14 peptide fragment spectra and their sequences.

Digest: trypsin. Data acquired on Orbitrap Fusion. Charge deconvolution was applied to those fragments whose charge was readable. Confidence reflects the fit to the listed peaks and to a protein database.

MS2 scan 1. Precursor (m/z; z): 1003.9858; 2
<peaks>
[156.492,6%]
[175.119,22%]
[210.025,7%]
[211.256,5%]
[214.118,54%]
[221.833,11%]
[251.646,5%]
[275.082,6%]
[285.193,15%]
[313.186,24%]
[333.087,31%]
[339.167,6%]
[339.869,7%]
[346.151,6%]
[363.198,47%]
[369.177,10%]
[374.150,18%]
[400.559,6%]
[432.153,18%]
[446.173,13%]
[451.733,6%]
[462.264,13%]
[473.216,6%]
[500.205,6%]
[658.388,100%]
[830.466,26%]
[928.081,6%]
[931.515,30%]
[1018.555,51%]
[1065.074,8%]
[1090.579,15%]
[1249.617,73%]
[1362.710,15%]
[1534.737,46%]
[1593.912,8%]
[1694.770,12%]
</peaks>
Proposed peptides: {"GGVVC(cam)GDLC(cam)ASTTAPVVSTR": 0.99}
PTMs: carbamidomethylation on C5 and carbamidomethylation on C9 | Intensity explained: 79% | Measured neutral mass: 2005.957 Da
Explained peaks: {"658.388": "y6", "1249.617": "y12", "214.118": "b3", "1018.555": "y10", "363.198": "y3", "1534.737": "y15", "333.087": "int. C(cam)GD", "931.515": "y9", "830.466": "y8", "313.186": "b4", "175.119": "y1", "432.153": "int. VC(cam)GD", "285.193": "a4", "1362.710": "y13", "462.264": "y4", "1694.770": "y16", "473.216": "b5"}

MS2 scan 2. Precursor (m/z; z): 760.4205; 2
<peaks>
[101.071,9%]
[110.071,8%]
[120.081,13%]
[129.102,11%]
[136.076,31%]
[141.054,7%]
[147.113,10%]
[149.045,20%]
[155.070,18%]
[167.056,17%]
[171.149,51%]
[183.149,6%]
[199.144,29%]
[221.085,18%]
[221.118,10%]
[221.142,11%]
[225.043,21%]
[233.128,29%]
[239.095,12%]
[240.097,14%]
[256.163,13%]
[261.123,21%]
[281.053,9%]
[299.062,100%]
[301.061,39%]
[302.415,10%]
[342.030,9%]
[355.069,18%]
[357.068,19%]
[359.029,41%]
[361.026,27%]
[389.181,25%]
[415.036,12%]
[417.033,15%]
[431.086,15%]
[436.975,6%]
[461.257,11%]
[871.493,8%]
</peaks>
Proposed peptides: {"VVGYMVSPLLWQK": 0.90}
PTMs: none | Intensity explained: 23% | Measured neutral mass: 1518.826 Da
Explained peaks: {"171.149": "a2", "136.076": "immonium Y", "199.144": "b2", "256.163": "b3", "129.102": "y1-H2O", "461.257": "y3", "147.113": "y1", "101.071": "immonium Q", "871.493": "y7"}

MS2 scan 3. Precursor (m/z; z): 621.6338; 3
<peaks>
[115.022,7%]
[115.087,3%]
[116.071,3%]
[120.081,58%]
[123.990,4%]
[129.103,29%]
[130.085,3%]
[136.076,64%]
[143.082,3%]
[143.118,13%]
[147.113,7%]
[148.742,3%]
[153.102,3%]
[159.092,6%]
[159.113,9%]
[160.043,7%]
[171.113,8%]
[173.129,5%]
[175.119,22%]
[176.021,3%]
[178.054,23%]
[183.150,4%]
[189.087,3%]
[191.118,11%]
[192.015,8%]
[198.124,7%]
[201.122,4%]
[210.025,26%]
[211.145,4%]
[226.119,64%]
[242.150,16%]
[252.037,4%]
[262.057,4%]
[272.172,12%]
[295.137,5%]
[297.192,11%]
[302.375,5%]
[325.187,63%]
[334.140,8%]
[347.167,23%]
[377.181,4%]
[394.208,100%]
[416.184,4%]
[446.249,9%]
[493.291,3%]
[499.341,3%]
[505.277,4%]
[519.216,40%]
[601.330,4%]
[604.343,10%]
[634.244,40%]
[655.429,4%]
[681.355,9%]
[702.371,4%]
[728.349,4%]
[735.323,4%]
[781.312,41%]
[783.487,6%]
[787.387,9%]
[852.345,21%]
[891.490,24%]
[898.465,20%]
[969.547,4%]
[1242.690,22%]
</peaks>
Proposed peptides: {"VKAENADLGLAFDGDGDR": 0.99}
PTMs: none | Intensity explained: 31% | Measured neutral mass: 1861.880 Da
Explained peaks: {"120.081": "immonium F", "781.312": "y7", "519.216": "y5", "634.244": "y6", "347.167": "y3", "175.119": "y1", "852.345": "y8", "898.465": "b9", "242.150": "int. GLA", "787.387": "b16 2+", "334.140": "int. AFD", "211.145": "b2-NH3"}

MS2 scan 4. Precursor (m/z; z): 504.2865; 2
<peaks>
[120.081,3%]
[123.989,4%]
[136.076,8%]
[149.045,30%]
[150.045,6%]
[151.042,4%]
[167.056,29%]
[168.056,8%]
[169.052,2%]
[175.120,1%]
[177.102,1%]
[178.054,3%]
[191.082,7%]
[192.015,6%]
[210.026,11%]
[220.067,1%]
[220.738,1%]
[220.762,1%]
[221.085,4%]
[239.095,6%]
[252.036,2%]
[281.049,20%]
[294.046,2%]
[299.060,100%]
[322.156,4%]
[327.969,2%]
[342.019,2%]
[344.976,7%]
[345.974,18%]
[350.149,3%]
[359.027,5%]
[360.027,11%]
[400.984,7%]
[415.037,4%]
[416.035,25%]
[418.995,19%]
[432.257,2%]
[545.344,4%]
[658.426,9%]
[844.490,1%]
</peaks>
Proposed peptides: {"YWLLVGTR": 0.90}
PTMs: none | Intensity explained: 9% | Measured neutral mass: 1006.558 Da
Explained peaks: {"658.426": "y6", "136.076": "immonium Y", "322.156": "a2", "545.344": "y5", "350.149": "b2", "432.257": "y4", "844.490": "y7", "175.120": "y1"}

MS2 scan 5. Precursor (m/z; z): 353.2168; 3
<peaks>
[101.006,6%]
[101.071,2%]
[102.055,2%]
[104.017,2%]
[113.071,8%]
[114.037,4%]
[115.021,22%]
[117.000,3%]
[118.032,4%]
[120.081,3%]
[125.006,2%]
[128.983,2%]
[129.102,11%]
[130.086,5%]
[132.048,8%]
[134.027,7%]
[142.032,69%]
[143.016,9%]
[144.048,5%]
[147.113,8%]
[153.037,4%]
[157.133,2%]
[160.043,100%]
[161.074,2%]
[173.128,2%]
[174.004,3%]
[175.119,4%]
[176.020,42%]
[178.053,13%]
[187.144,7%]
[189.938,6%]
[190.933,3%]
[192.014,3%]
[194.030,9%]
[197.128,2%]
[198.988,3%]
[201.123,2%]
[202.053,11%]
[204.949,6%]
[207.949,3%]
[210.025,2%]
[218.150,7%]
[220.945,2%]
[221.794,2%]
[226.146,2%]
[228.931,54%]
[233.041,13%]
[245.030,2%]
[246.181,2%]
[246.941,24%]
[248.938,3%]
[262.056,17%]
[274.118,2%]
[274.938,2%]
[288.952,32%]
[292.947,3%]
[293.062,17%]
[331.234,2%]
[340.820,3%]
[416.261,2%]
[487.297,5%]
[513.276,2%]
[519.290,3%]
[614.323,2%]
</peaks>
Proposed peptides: {"TIRDQLLAK": 0.90}
PTMs: none | Intensity explained: 8% | Measured neutral mass: 1056.629 Da
Explained peaks: {"129.102": "y1-H2O", "147.113": "y1", "187.144": "a2", "218.150": "y2", "130.086": "y1-NH3", "331.234": "y3", "614.323": "b5", "197.128": "b2-H2O", "101.071": "immonium Q", "201.123": "y2-NH3"}

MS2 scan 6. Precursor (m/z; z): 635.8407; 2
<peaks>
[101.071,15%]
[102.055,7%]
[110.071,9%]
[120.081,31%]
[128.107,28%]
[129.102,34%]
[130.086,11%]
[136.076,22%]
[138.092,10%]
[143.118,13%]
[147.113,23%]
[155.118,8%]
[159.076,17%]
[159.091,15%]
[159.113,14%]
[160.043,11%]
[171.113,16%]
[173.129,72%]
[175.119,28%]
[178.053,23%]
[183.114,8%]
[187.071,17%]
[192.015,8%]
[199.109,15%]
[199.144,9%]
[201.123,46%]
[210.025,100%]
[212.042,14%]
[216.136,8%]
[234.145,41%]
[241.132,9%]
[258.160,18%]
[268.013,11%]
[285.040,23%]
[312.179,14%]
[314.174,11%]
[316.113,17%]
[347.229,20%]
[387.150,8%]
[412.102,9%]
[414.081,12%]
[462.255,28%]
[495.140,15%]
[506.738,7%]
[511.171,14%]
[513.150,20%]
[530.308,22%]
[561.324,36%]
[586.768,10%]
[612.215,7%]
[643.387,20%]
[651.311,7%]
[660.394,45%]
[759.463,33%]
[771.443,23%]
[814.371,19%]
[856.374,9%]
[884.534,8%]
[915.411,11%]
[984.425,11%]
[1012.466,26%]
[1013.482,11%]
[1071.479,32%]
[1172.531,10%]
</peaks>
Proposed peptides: {"ADEALQIGLANR": 0.90}
PTMs: none | Intensity explained: 15% | Measured neutral mass: 1269.667 Da
Explained peaks: {"175.119": "y1", "771.443": "y7", "530.308": "y5", "643.387": "y6", "187.071": "b2", "316.113": "b3", "159.076": "a2", "101.071": "immonium Q", "387.150": "b4", "884.534": "y8", "102.055": "immonium E"}

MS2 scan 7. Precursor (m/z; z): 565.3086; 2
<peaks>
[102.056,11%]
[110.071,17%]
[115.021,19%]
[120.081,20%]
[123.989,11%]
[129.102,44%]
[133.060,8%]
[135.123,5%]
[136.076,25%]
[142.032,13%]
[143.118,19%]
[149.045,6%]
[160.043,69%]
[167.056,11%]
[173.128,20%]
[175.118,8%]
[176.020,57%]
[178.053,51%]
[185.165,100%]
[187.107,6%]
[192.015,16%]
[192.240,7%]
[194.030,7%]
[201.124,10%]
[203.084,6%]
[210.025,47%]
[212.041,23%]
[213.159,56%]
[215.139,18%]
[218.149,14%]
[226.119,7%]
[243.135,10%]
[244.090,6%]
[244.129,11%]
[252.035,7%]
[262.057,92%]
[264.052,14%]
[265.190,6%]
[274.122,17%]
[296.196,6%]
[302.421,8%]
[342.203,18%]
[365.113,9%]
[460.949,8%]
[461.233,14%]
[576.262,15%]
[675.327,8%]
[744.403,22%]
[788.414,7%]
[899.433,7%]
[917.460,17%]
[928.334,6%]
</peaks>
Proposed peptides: {"VLELVDQDKA": 0.99}
PTMs: none | Intensity explained: 27% | Measured neutral mass: 1128.603 Da
Explained peaks: {"185.165": "a2", "213.159": "b2", "342.203": "b3", "917.460": "y8", "576.262": "y5", "461.233": "y4", "218.149": "y2", "102.056": "immonium E", "201.124": "y2-NH3", "675.327": "y6", "899.433": "y8-H2O", "788.414": "y7"}

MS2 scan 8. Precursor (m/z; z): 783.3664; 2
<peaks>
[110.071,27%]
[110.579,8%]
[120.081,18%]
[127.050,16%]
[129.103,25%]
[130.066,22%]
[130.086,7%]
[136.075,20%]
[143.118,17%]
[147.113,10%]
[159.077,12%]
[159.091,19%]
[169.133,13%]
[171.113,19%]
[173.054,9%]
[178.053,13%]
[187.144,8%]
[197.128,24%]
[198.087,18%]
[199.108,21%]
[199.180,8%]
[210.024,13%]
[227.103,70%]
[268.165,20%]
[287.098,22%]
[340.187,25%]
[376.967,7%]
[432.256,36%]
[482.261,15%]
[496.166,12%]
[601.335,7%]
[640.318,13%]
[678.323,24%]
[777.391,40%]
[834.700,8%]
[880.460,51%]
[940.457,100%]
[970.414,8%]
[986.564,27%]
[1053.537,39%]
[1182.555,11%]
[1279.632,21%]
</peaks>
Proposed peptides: {"DGNPEIYVMDLGSR": 0.99}
PTMs: none | Intensity explained: 40% | Measured neutral mass: 1564.718 Da
Explained peaks: {"940.457": "y8", "777.391": "y7", "1053.537": "y9", "432.256": "y4", "340.187": "int. PEI", "678.323": "y6", "287.098": "b3", "1279.632": "y11", "136.075": "immonium Y", "640.318": "y11 2+", "496.166": "b5-NH3", "173.054": "b2"}

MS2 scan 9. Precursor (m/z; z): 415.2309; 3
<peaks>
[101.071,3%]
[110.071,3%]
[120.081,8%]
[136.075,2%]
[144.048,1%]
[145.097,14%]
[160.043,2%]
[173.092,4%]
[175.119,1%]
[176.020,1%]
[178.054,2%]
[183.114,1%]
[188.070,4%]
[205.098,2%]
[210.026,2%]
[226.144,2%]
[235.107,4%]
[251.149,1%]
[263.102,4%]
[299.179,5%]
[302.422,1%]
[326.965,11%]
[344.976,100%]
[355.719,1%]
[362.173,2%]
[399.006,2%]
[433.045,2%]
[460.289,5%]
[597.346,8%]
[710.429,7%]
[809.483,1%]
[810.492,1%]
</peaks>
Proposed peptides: {"TADFVLHLTAR": 0.99}
PTMs: none | Intensity explained: 28% | Measured neutral mass: 1242.671 Da
Explained peaks: {"145.097": "a2", "120.081": "immonium F", "597.346": "y5", "710.429": "y6", "299.179": "y5 2+", "460.289": "y4", "173.092": "b2", "110.071": "immonium H", "362.173": "int. DFV", "175.119": "y1", "355.719": "y6 2+"}

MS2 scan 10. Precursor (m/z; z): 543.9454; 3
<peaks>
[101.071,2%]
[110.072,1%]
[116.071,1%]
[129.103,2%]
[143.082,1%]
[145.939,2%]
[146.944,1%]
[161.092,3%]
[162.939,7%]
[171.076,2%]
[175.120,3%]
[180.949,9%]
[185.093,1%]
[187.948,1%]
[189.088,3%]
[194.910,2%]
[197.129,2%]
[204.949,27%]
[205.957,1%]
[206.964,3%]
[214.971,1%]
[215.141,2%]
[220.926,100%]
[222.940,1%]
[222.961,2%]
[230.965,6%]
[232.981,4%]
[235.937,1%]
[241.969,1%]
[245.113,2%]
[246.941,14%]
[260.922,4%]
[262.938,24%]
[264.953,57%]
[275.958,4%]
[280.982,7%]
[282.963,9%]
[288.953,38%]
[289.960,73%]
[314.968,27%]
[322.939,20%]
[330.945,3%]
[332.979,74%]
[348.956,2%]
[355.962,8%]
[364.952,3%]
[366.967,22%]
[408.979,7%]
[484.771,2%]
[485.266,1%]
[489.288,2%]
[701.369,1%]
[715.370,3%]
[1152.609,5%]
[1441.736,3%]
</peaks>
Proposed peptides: {"TSTSTPSPVAPDASRR": 0.90}
PTMs: none | Intensity explained: 4% | Measured neutral mass: 1628.814 Da
Explained peaks: {"1152.609": "y11", "161.092": "a2", "1441.736": "y14", "175.120": "y1", "189.088": "b2", "489.288": "y4", "484.771": "y9 2+", "171.076": "b2-H2O", "701.369": "y6"}

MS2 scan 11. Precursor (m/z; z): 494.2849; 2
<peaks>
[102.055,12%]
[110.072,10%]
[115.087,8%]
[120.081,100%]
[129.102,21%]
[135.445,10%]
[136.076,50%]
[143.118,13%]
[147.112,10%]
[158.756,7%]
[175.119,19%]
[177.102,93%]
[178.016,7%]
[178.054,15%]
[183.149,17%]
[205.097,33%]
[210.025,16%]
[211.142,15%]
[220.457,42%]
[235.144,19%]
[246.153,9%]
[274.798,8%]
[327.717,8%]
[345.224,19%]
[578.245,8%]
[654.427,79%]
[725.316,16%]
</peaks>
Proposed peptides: {"GFEPLVVAR": 0.98}
PTMs: none | Intensity explained: 61% | Measured neutral mass: 986.555 Da
Explained peaks: {"120.081": "immonium F", "177.102": "a2", "654.427": "y6", "205.097": "b2", "175.119": "y1", "345.224": "y3", "183.149": "int. PL-CO", "211.142": "int. PL", "102.055": "immonium E", "246.153": "y2", "327.717": "y6 2+"}

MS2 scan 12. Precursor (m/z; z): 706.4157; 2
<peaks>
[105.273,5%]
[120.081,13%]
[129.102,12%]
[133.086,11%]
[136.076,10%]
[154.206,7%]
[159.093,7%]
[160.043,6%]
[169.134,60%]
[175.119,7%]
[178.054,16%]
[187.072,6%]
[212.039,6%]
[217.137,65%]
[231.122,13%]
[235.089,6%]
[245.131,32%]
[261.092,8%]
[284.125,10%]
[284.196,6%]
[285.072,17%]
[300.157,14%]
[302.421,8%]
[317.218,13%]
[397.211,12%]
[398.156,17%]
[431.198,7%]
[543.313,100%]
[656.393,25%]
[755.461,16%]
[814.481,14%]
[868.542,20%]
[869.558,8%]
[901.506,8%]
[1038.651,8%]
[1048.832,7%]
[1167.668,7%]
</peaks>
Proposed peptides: {"LMEGLLVLPEGLK": 0.99}
PTMs: none | Intensity explained: 56% | Measured neutral mass: 1410.817 Da
Explained peaks: {"543.313": "y5", "217.137": "a2", "245.131": "b2", "656.393": "y6", "868.542": "y8", "755.461": "y7", "300.157": "int. EGL", "317.218": "y3", "129.102": "y1-H2O", "284.125": "int. PEG", "261.092": "int. ME", "1038.651": "y10", "431.198": "b4", "284.196": "int. GLL", "187.072": "int. EG"}

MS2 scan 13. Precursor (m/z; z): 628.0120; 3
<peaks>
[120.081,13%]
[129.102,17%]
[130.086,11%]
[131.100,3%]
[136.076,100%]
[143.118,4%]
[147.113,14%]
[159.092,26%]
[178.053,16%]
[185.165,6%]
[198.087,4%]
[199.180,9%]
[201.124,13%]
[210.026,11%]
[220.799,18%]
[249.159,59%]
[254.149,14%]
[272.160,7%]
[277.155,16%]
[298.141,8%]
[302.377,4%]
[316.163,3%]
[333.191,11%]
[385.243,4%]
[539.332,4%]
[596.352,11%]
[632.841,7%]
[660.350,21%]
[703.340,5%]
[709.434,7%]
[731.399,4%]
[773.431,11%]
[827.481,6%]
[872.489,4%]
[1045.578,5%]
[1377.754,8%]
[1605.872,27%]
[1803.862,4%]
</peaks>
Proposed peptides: {"YLEVLANRPPPEGLWK": 0.90}
PTMs: none | Intensity explained: 58% | Measured neutral mass: 1881.014 Da
Explained peaks: {"136.076": "immonium Y", "249.159": "a2", "1605.872": "y14", "159.092": "immonium W", "129.102": "y1-H2O", "277.155": "b2", "147.113": "y1", "130.086": "y1-NH3", "333.191": "y2", "1377.754": "y12", "632.841": "y11 2+", "316.163": "y2-NH3"}

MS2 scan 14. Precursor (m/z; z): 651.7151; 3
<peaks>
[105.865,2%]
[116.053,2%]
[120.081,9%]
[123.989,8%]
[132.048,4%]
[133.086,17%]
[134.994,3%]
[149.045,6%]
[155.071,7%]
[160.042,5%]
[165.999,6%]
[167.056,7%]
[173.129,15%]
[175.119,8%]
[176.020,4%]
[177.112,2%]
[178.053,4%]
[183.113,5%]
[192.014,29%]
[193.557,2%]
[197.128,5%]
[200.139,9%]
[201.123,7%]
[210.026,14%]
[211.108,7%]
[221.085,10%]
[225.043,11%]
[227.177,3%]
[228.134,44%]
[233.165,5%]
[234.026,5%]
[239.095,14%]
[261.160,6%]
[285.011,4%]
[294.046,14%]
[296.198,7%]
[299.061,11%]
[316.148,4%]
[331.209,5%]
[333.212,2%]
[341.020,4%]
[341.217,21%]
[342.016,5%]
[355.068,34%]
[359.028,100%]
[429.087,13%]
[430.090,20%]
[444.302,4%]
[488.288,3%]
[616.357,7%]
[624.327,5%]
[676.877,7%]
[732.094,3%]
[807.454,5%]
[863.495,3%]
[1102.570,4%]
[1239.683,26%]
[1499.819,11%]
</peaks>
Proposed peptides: {"INLLFIPVVNVDGDLRR": 0.99}
PTMs: none | Intensity explained: 27% | Measured neutral mass: 1952.123 Da
Explained peaks: {"228.134": "b2", "1239.683": "y11", "341.217": "b3", "1499.819": "y13", "120.081": "immonium F", "200.139": "a2", "175.119": "y1", "296.198": "int. PVV", "616.357": "y5", "676.877": "y12 2+", "211.108": "b2-NH3", "444.302": "y3", "488.288": "int. NLLF", "863.495": "y15 2+"}